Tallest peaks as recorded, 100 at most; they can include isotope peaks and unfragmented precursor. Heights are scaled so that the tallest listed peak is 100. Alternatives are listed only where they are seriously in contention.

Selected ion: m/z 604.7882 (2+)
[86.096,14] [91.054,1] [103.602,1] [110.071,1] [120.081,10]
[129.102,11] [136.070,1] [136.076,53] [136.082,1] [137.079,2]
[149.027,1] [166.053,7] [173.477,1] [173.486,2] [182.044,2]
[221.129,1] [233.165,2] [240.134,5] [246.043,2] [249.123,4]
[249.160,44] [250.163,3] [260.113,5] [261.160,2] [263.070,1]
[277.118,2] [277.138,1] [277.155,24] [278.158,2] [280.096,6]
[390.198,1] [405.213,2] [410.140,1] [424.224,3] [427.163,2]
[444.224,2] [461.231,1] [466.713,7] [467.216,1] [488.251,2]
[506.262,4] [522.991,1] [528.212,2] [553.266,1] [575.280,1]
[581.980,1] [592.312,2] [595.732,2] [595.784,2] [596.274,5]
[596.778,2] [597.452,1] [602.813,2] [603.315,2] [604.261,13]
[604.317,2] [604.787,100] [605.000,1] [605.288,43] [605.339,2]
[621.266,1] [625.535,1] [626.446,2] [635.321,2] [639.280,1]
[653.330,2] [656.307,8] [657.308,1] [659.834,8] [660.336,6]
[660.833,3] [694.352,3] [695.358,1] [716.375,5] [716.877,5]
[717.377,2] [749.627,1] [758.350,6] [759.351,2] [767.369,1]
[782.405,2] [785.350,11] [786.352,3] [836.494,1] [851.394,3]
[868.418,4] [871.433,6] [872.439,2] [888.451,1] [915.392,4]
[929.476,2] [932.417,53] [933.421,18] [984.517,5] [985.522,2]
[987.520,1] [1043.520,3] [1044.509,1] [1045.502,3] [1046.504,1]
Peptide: YLFEKTFNM[+15.9949]
How sure: confident, 99%
Other candidates: none found
Molecular formula: C57H81N11O16S | Monoisotopic mass: 1207.5583 Da | Bonds covered: 8 of 8 | Precursor neutral mass: 1207.562 Da
Fragment assignments: imm L/I (86.096); imm F (120.081); imm Y (136.076); imm Y iso1 (137.079); y1 (166.053); internal TF-CO (221.129); internal LF-CO (233.165); internal TF (249.123); a2 (249.160); a2 iso1 (250.163); internal LF (261.160); y2-NH3 (263.070); internal FE (277.118); b2 (277.155); b2 iso1 (278.158); y2 (280.096); internal FEK (405.213); y3-NH3 (410.140); b3 (424.224); y3 (427.163); y7^2 (466.713); y7^2 iso1 (467.216); internal FEKT (506.262); y4 (528.212); b4 (553.266); y5-CH4SO (592.312); p-H2O^2 (595.784); p-NH3^2 (596.274); p-NH3^2 iso1 (596.778); p^2 (604.787); p^2 iso1 (605.288); y5-NH3 (639.280); y5 (656.307); y5 iso1 (657.308); b6 (782.405); y6 (785.350); y6 iso1 (786.352); y7-CH4SO (868.418); y7-NH3 (915.392); b7 (929.476); y7 (932.417); y7 iso1 (933.421); b8 (1043.520); y8 (1045.502); y8 iso1 (1046.504)

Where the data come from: Species: Homo sapiens. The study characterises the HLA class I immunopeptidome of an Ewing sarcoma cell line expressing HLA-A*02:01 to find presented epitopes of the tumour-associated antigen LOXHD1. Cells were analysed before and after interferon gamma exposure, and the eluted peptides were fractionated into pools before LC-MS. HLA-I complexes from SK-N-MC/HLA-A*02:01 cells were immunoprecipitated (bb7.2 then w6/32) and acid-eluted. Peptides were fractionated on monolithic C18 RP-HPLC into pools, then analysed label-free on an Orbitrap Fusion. Conditions of this sample: run type: fraction series; strain: SK-N-MC expressing HLA-A*02:01; material: cells; health: Ewing sarcoma; treatment: interferon gamma; dose: 100 IU/mL; time: 24 h; extract: HLA class I peptides (bb7.2 immunoprecipitation); fraction: 8. Enzyme field: none; sample not digested. MS/MS on Orbitrap Fusion, fragmentation by HCD.